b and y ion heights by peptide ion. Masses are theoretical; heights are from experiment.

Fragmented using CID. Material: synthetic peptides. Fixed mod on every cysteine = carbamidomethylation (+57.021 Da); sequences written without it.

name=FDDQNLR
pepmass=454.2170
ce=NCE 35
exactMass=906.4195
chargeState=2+
No.  MZ  I  Annotation
1  175.1190  12  y1+
2  263.1026  43  b2+
3  288.2030  10  y2+
4  323.1694  3  y5++
5  378.1296  12  b3+
6  380.6828  1  y6++
7  402.2459  19  y3+
8  506.1881  5  b4+
9  530.3045  16  y4+
10  620.2311  3  b5+
11  645.3315  100  y5+
12  733.3151  4  b6+
13  760.3584  24  y6+

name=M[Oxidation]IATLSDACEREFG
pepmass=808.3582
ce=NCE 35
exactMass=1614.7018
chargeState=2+
No.  MZ  I  Annotation
1  261.1267  7  b2+
2  332.1638  13  b3+
3  352.1503  1  y3+
4  433.2115  9  b4+
5  434.6845  1  y7++
6  508.2514  16  y4+
7  546.2956  9  b5+
8  592.2560  1  y10++
9  633.3276  16  b6+
10  637.2940  9  y5+
11  642.7799  2  y11++
12  678.2985  5  y12++
13  697.3079  100  b12++
14  734.8405  3  y13++
15  748.3546  16  b7+
16  770.8422  77  b13++
17  797.3246  8  y6+
18  819.3917  3  b8+
19  868.3618  18  y7+
20  979.4223  4  b9+
21  983.3887  29  y8+
22  1070.4208  67  y9+
23  1108.4650  10  b10+
24  1183.5048  20  y10+
25  1264.5660  9  b11+
26  1284.5525  29  y11+
27  1355.5896  18  y12+
28  1393.6086  7  b12+

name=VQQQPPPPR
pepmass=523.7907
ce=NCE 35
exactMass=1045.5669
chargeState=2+
No.  MZ  I  Annotation
1  175.1190  5  y1+
2  228.1343  15  b2+
3  272.1717  2  y2+
4  282.1686  5  y5++
5  356.1928  9  b3+
6  369.2245  8  y3+
7  410.2272  31  y7++
8  466.2773  22  y4+
9  474.2565  4  y8++
10  484.2514  43  b4+
11  563.3300  100  y5+
12  581.3042  8  b5+
13  678.3569  4  b6+
14  691.3886  11  y6+
15  775.4097  2  b7+
16  819.4471  22  y7+
17  872.4625  3  b8+

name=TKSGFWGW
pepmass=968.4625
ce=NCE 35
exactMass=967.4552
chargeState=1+
No.  MZ  I  Annotation
1  374.2034  2  b4+
2  448.1979  29  y3+
3  521.2719  34  b5+
4  595.2664  4  y4+
5  652.2878  3  y5+
6  707.3511  100  b6+
7  739.3198  23  y6+
8  764.3726  78  b7+
9  867.4148  7  y7+

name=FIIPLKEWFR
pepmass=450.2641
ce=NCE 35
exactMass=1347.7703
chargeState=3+
No.  MZ  I  Annotation
1  261.1598  25  b2+
2  374.2438  8  b3+
3  488.2742  55  y7++
4  544.8162  100  y8++
5  601.3582  5  y9++
6  637.3093  1  y4+

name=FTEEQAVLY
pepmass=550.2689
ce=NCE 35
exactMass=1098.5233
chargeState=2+
No.  MZ  I  Annotation
1  182.0812  41  y1+
2  249.1234  3  b2+
3  295.1652  62  y2+
4  378.1660  1  b3+
5  394.2336  12  y3+
6  465.2708  15  y4+
7  507.2086  5  b4+
8  593.3293  4  y5+
9  635.2672  16  b5+
10  706.3043  16  b6+
11  722.3719  2  y6+
12  805.3727  84  b7+
13  918.4567  100  b8+

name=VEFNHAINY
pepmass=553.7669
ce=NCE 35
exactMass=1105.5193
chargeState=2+
No.  MZ  I  Annotation
1  182.0812  14  y1+
2  229.1183  11  b2+
3  296.1241  46  y2+
4  376.1867  2  b3+
5  406.2085  2  b7++
6  409.2082  3  y3+
7  439.7114  3  y7++
8  463.2299  75  b8++
9  480.2453  3  y4+
10  490.2296  2  b4+
11  504.2327  2  y8++
12  617.3042  2  y5+
13  627.2885  3  b5+
14  698.3256  9  b6+
15  731.3471  3  y6+
16  811.4097  100  b7+
17  878.4155  27  y7+
18  925.4526  34  b8+
19  1007.4581  1  y8+

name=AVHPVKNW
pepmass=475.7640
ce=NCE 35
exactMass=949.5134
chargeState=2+
No.  MZ  I  Annotation
1  205.0972  4  y1+
2  308.1717  44  b3+
3  319.1401  4  y2+
4  322.1818  3  y5++
5  373.7190  5  b7++
6  390.7112  100  y6++
7  405.2245  2  b4+
8  440.2454  4  y7++
9  447.2350  5  y3+
10  504.2929  3  b5+
11  546.3035  2  y4+
12  632.3879  8  b6+
13  643.3562  78  y5+
14  746.4308  3  b7+
15  780.4152  3  y6+

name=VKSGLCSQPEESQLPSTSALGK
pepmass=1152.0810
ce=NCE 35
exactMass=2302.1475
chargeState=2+
No.  MZ  I  Annotation
1  388.2554  2  y4+
2  475.2875  4  y5+
3  485.3082  2  b5+
4  576.3351  4  y6+
5  645.3389  5  b6+
6  663.3672  3  y7+
7  732.3709  4  b7+
8  760.4199  80  y8+
9  772.3747  2  b14++
10  860.4294  40  b8+
11  873.5040  18  y9+
12  957.4822  1  b9+
13  958.4569  1  b18++
14  966.4726  2  y18++
15  993.9755  1  b19++
16  994.9833  2  y19++
17  1001.5626  6  y10+
18  1038.4993  7  y20++
19  1050.5176  7  b20++
20  1079.0282  4  b21++
21  1086.5248  8  b10+
22  1088.5946  28  y11+
23  1102.5468  5  y21++
24  1215.5674  16  b11+
25  1217.6372  12  y12+
26  1302.5995  5  b12+
27  1346.6798  3  y13+
28  1430.6581  13  b13+
29  1443.7325  100  y14+
30  1543.7421  66  b14+
31  1571.7911  4  y15+
32  1640.7948  4  b15+
33  1658.8231  11  y16+
34  1727.8269  3  b16+
35  1818.8538  8  y17+
36  1828.8745  3  b17+
37  1915.9066  3  b18+
38  1986.9437  3  b19+
39  1988.9594  1  y19+

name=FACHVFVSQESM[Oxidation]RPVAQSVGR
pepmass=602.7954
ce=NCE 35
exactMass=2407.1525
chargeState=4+
No.  MZ  I  Annotation
1  219.1128  3  b2+
2  232.1404  2  y2+
3  258.6048  2  b4++
4  273.6534  2  y5++
5  309.1719  2  y6++
6  331.2088  3  y3+
7  358.7061  1  y7++
8  381.6732  5  b6++
9  401.8803  4  y11+++
10  407.2325  2  y8++
11  418.2408  19  y4+
12  431.2074  18  b7++
13  444.8945  3  y12+++
14  474.7234  10  b8++
15  485.2831  11  y9++
16  487.5807  23  y13+++
17  516.2024  30  b4+
18  532.5746  7  b13+++
19  538.7527  18  b9++
20  546.2994  12  y5+
21  549.6141  9  y15+++
22  558.8008  15  y10++
23  564.9255  3  b14+++
24  615.2708  7  b5+
25  617.3365  7  y6+
26  621.6274  10  b16+++
27  631.6597  1  y17+++
28  646.7900  7  b11++
29  664.3136  7  b17+++
30  666.8381  100  y12++
31  677.3461  3  y18+++
32  693.3243  8  b18+++
33  716.4050  3  y7+
34  720.3077  5  b12++
35  726.3470  3  b19+++
36  730.8674  34  y13++
37  745.3542  2  b20+++
38  754.3687  6  y20+++
39  762.3392  17  b6+
40  774.3834  57  y14++
41  798.3583  9  b13++
42  813.4577  5  y8+
43  823.9176  11  y15++
44  846.8847  1  b14++
45  861.4076  33  b7+
46  896.4189  8  b15++
47  897.4518  5  y16++
48  931.9374  6  b16++
49  948.4396  8  b8+
50  1076.4982  2  b9+

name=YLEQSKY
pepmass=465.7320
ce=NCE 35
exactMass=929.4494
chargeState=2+
No.  MZ  I  Annotation
1  182.0812  21  y1+
2  277.1547  37  b2+
3  310.1761  3  y2+
4  327.6583  1  y5++
5  375.1951  27  b6++
6  384.2003  4  y6++
7  397.2082  9  y3+
8  406.1973  8  b3+
9  525.2667  14  y4+
10  534.2559  6  b4+
11  621.2878  8  b5+
12  654.3093  100  y5+
13  749.3828  35  b6+
14  767.3934  8  y6+

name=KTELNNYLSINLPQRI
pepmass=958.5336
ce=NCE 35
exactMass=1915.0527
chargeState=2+
No.  MZ  I  Annotation
1  288.2030  1  y2+
2  359.1925  2  b3+
3  416.2616  2  y3+
4  470.7823  1  y8++
5  472.2766  4  b4+
6  488.7585  1  b8++
7  513.3143  99  y4+
8  532.2745  2  b9++
9  586.3195  5  b5+
10  608.8561  5  y10++
11  626.3984  38  y5+
12  665.8775  4  y11++
13  700.3624  6  b6+
14  702.3801  1  b12++
15  722.8990  2  y12++
16  740.4413  71  y6+
17  750.9065  1  b13++
18  779.4410  2  y13++
19  843.9623  3  y14++
20  853.5254  34  y7+
21  863.4258  11  b7+
22  892.9863  28  b15++
23  894.4861  5  y15++
24  940.5574  100  y8+
25  976.5098  17  b8+
26  1053.6415  74  y9+
27  1063.5419  10  b9+
28  1176.6259  20  b10+
29  1216.7048  39  y10+
30  1290.6688  12  b11+
31  1330.7478  32  y11+
32  1403.7529  47  b12+
33  1444.7906  33  y12+
34  1500.8057  1  b13+
35  1557.8748  15  y13+
36  1628.8643  1  b14+
37  1686.9174  10  y14+
38  1787.9650  7  y15+

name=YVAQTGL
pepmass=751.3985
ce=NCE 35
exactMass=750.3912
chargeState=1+
No.  MZ  I  Annotation
1  263.1390  18  b2+
2  290.1711  16  y3+
3  334.1761  14  b3+
4  418.2296  27  y4+
5  462.2347  63  b4+
6  489.2667  60  y5+
7  563.2824  100  b5+
8  588.3351  4  y6+
9  620.3038  59  b6+